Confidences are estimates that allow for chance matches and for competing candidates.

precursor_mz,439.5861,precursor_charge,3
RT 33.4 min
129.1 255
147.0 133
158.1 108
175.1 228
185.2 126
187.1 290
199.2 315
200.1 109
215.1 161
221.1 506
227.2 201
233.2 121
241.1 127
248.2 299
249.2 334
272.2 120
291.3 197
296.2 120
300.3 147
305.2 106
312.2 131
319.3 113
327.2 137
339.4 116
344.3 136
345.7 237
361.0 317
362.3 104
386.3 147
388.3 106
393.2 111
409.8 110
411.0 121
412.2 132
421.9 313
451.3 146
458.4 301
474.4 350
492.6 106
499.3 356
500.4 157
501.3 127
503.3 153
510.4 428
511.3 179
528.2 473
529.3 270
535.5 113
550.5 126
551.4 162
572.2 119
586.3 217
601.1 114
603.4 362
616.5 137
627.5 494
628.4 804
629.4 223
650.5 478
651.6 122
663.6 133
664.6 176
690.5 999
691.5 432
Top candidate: KASGPSVSELITK [very strong]
Modified residues: none
Monoisotopic mass: 1315.7347 Da
Backbone bonds with an ion: 7 of 12
Order not shown by the fragments: K1-G4, T12-K13
Ion assignments:
129.1 255 unknown
147.0 133 unknown
158.1 108 unknown
175.1 228 unknown
185.2 126 unknown
187.1 290 unknown
199.2 315 unknown
200.1 109 unknown
215.1 161 unknown
221.1 506 b5^2
227.2 201 unknown
233.2 121 unknown
241.1 127 unknown
248.2 299 y2
249.2 334 unknown
272.2 120 unknown
291.3 197 unknown
296.2 120 unknown
300.3 147 unknown
305.2 106 unknown
312.2 131 unknown
319.3 113 unknown
327.2 137 b4-NH3
339.4 116 unknown
344.3 136 b4
345.7 237 y6^2
361.0 317 unknown
362.3 104 unknown
386.3 147 unknown
388.3 106 unknown
393.2 111 unknown
409.8 110 unknown
411.0 121 unknown
412.2 132 unknown
421.9 313 unknown
451.3 146 unknown
458.4 301 unknown
474.4 350 y4
492.6 106 unknown
499.3 356 unknown
500.4 157 unknown
501.3 127 unknown
503.3 153 unknown
510.4 428 unknown
511.3 179 unknown
528.2 473 b6
529.3 270 unknown
535.5 113 b11^2
550.5 126 unknown
551.4 162 unknown
572.2 119 unknown
586.3 217 unknown
601.1 114 unknown
603.4 362 y5
616.5 137 unknown
627.5 494 b7
628.4 804 unknown
629.4 223 unknown
650.5 478 unknown
651.6 122 unknown
663.6 133 unknown
664.6 176 unknown
690.5 999 y6
691.5 432 y6 isotope

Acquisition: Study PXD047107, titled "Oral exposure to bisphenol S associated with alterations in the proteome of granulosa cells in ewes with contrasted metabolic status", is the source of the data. This sample is of Ovis aries origin. Conditions of this sample: strain: Ile-de-France; material: granulosa cells from preovulatory follicles; fraction: gel band 3. Enzyme: trypsin. Measurements were performed with LTQ Orbitrap Velos as the instrument. The fragment scans are low resolution (about ±0.5 m/z).